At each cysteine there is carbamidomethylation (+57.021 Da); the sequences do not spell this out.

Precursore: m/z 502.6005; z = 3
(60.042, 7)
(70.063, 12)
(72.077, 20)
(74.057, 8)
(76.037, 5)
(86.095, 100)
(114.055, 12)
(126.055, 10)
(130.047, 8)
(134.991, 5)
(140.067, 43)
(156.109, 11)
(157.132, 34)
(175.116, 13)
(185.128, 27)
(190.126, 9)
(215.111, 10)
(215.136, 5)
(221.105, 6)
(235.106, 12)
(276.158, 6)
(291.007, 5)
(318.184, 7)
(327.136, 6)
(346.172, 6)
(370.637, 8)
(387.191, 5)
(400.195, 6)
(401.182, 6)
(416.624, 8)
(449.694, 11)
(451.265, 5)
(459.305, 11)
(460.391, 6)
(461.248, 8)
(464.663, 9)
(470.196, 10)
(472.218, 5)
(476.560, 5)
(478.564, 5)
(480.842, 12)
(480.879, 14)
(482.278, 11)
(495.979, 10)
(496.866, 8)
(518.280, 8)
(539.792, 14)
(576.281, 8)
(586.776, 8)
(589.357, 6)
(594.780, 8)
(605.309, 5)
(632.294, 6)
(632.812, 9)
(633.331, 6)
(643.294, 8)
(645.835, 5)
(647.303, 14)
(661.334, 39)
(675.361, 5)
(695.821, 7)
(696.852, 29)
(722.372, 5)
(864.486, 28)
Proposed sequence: IAGADDRFNSK(carb)LR - very likely, 85%
Elemental formula: C63H104N22O21
Calculated monoisotopic mass: 1504.7746 Da
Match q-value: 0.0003
Protein match: NADH dehydrogenase (nuoB, I3R385)
Fragment annotation: 86.095 imm. L/I | 157.132 a_2 | 175.116 y_1 | 185.128 b_2 | 459.305 y_3 | 472.218 b_9-NH3^2 | 482.278 y_7^2 | 539.792 y_8^2 | 632.812 y_10^2 | 661.334 y_11^2 | 696.852 y_12^2

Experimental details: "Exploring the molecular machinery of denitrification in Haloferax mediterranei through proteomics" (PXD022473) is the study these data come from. Sample species: Haloferax mediterranei ATCC 33500. Experimental condition: strain: R-4 (ATCC 33500); material: membrane fraction (detergent micelles); genotype: wild type; treatment: anaerobic with 50 mM nitrate (denitrifying); time: 6 days anaerobic incubation; medium: 20% salt water with 0.5% yeast extract; extract: Triton X-100 solubilised membrane proteins; method: reversed-phase peptide LC, positive ESI QTOF, Auto MS/MS. enzyme=trypsin. How were the ions fragmented? By CID.